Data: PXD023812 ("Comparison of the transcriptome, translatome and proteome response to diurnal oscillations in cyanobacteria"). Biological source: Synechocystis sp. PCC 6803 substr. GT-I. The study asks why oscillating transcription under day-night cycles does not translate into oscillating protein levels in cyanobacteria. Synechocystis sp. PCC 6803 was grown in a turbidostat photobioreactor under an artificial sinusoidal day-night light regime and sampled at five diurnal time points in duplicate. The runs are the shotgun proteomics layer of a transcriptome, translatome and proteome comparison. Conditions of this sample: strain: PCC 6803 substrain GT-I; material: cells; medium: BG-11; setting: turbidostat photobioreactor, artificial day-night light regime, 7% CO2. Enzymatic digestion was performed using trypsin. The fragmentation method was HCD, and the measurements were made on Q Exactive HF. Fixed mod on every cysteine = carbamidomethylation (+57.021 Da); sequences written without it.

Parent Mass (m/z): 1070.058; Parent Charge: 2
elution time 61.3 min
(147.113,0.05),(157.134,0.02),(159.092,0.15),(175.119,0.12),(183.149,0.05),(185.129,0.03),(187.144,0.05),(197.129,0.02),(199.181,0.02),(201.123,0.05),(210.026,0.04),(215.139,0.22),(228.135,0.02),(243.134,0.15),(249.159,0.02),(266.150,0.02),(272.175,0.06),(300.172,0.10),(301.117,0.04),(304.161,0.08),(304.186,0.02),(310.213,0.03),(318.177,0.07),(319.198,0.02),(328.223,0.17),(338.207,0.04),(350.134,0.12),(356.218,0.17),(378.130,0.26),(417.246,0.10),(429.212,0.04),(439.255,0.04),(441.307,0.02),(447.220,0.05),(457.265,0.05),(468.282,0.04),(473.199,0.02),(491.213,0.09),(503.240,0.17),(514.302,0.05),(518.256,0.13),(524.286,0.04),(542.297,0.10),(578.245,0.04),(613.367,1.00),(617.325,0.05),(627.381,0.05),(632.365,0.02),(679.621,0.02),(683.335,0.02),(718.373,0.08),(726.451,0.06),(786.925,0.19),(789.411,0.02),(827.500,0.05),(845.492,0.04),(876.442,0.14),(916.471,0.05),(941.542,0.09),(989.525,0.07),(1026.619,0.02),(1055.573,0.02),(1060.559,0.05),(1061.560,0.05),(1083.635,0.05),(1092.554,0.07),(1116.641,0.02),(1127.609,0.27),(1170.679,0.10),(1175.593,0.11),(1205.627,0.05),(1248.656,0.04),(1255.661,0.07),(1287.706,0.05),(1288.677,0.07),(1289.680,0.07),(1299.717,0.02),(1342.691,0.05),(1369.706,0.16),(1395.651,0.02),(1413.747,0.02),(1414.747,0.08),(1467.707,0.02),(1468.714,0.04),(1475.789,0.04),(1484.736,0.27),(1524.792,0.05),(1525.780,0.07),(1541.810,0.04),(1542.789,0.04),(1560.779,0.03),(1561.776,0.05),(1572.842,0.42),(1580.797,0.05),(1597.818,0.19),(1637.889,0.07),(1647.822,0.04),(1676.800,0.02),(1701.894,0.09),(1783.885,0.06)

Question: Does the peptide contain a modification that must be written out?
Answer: No, none.

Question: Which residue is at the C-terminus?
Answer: R, that is, arginine.

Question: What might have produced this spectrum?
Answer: EILWLDNQGENTIPVLER - very high

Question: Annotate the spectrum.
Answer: 159.092 Imm-W; 175.119 y1; 197.129 internal PV; 215.139 a2; 243.134 b2; 272.175 internal LW-CO; 300.172 internal LW; 304.161 y2; 310.213 internal IPV; 328.223 a3; 338.207 b3-H2O; 356.218 b3; 417.246 y3; 439.255 internal PVLE; 514.302 a4; 524.286 b4-H2O; 542.297 b4; 613.367 y5; 726.451 y6; 827.500 y7; 941.542 y8; 1127.609 y10; 1255.661 y11; 1369.706 y12; 1395.651 b12-H2O; 1467.707 y13-NH3; 1468.714 y13-NH3+i; 1484.736 y13; 1580.797 y14-NH3; 1597.818 y14; 1783.885 y15

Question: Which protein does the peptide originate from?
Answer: Slr0816 protein (slr0816, P74049), residues 80 to 97.

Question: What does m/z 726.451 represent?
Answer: The peak at m/z 726.451 is y6: the last 6 residues (IPVLER), charge 1+.